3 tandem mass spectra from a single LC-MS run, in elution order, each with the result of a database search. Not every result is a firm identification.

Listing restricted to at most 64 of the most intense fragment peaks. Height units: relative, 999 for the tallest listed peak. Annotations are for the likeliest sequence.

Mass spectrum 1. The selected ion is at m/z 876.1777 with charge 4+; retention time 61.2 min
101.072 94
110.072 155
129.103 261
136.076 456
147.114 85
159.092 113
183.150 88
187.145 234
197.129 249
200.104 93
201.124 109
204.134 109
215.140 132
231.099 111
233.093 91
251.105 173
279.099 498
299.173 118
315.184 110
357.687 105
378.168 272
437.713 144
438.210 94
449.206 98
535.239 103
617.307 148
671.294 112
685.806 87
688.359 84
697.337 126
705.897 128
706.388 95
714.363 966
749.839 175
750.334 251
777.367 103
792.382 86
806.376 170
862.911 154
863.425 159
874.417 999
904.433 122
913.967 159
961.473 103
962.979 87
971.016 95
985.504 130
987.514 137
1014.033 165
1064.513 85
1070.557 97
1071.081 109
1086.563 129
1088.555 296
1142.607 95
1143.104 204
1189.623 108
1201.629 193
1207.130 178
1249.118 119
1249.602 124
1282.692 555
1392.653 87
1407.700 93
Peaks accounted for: 147.11 (y1), 204.13 (y2), 535.24 (y5), 777.37 (y7), 874.42 (y8), 437.71 (y8²⁺), 987.51 (y9), 1088.56 (y10), 1201.63 (y11), 279.10 (b2), 378.17 (b3), 449.21 (b4), 129.10 (y1-H2O), 1249.12 (b22-H2O²⁺), 1249.60 (b22-NH3²⁺), 251.11 (a2), 299.17 (VAQ internal), 671.29 (PIESED internal), 101.07 (immonium Q), 110.07 (immonium H), 136.08 (immonium Y)
Interpretation: YDVAQLPSNHPIEDDHVEQIITIPIESEDGK (0.90)
Mods: none; Protein: [Pyruvate dehydrogenase [acetyl-transferring]]-phosphatase 1, mitochondrial (PTC5, Q12511)

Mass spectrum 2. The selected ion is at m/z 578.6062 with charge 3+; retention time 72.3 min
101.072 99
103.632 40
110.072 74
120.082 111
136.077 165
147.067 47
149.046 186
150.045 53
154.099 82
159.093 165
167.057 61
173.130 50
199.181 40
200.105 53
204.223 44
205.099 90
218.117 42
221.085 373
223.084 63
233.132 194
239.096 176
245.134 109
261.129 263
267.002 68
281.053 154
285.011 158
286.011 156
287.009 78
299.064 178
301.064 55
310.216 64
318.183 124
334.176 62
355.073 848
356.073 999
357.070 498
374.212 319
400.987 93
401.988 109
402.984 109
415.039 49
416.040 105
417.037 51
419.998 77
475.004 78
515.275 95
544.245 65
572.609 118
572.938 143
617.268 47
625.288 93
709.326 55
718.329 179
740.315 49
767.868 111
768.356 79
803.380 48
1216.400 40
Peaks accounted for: nothing assigned
Interpretation: unknown

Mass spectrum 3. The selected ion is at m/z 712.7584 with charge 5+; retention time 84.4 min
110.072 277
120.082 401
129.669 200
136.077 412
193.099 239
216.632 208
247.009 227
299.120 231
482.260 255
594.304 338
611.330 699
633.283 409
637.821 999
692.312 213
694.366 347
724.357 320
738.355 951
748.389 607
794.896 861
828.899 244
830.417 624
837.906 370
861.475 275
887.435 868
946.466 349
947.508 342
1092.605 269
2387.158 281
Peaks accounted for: 611.33 (y5), 748.39 (y6), 861.48 (y7), 594.30 (y9²⁺), 637.82 (y10²⁺), 694.37 (y11²⁺), 633.28 (b11²⁺), 738.36 (b13²⁺), 794.90 (b14²⁺), 830.42 (b15²⁺), 887.44 (b16²⁺), 828.90 (y14-NH3²⁺), 110.07 (immonium H), 136.08 (immonium Y)
Interpretation: N[Deamidated]GTHTLM[Oxidation]ELNHPIIANLDGNISYYIHHALDR (0.70); else NGTHTLM[Oxidation]ELN[Deamidated]HPIIANLDGNISYYIHHALDR (0.10)

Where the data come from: Sample from Saccharomyces cerevisiae. The study screens AMPylated (and phosphorylated) proteins in yeast mitochondria from wild-type cells and cells lacking the SelO-family AMPylase Fmp40. Percoll-purified mitochondria from both strains were analysed label-free, alongside Trx3-myc pull-downs from both backgrounds. A role for Atp16 serine 29 modification in ATP synthase coupling was then tested with point mutants. Sample conditions: material: mitochondria; genotype: wild type; method: Orbitrap Exploris 480, DDA positive mode. The peptides result from digestion with trypsin. The method of fragmentation was HCD.